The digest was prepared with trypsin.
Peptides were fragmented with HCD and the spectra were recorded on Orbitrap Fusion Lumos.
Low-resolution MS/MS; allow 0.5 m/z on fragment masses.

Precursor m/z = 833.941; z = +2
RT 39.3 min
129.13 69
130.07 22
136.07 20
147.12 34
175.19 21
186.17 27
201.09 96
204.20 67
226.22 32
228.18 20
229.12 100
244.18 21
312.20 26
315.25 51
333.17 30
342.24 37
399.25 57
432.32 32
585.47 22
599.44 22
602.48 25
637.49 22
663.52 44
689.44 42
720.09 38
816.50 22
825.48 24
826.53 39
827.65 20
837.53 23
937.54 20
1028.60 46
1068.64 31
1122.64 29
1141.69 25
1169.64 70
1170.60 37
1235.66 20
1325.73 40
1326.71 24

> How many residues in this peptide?
A total of 16 residues.

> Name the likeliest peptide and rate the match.
1. DLLGVTNQHSGIVEGK	confident, 99%

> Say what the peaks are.
129.13 (y1-H2O) | 147.12 (y1) | 186.17 (y2-H2O) | 201.09 (a2) | 204.20 (y2) | 229.12 (b2) | 315.25 (y3-H2O) | 333.17 (y3) | 342.24 (b3) | 399.25 (b4) | 432.32 (y4) | 585.47 (y11^2) | 599.44 (b6) | 602.48 (y6) | 663.52 (y13^2) | 689.44 (y7) | 720.09 (y14^2) | 826.53 (y8) | 827.65 (y8 M+1) | 937.54 (y9-NH3) | 1068.64 (y10) | 1122.64 (b11) | 1169.64 (y11) | 1170.60 (y11 M+1) | 1235.66 (b12) | 1325.73 (y13) | 1326.71 (y13 M+1)

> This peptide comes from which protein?
Tyrosinase (A0A913XBD1), residues 262 to 277.

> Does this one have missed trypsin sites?
None present.

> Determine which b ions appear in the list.
b2, b3, b4, b6, b11 and b12.